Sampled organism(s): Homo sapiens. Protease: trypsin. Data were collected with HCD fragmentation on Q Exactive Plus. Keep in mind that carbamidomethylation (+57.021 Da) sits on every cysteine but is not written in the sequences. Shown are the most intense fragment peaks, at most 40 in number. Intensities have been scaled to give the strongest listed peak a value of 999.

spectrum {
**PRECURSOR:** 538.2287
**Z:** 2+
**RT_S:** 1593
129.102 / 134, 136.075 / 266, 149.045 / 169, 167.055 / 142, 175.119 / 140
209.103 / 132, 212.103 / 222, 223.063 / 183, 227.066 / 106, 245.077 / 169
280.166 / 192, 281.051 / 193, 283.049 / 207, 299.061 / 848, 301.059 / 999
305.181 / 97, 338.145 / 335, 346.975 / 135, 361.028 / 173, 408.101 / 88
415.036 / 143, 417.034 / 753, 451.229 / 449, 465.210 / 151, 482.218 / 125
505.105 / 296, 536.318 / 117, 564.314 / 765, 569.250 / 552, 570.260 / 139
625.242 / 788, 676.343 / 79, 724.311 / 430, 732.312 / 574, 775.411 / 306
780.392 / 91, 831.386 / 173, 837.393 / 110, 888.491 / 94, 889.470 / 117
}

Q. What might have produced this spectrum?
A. EDVYSCFR - high

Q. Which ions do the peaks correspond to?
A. imm. Y at 136.075; y1 at 175.119; b2-H2O at 227.066; b2 at 245.077; y3 at 482.218; y4 at 569.250; y5 at 732.312; y6 at 831.386

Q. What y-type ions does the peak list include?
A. y1, y3, y4, y5 and y6.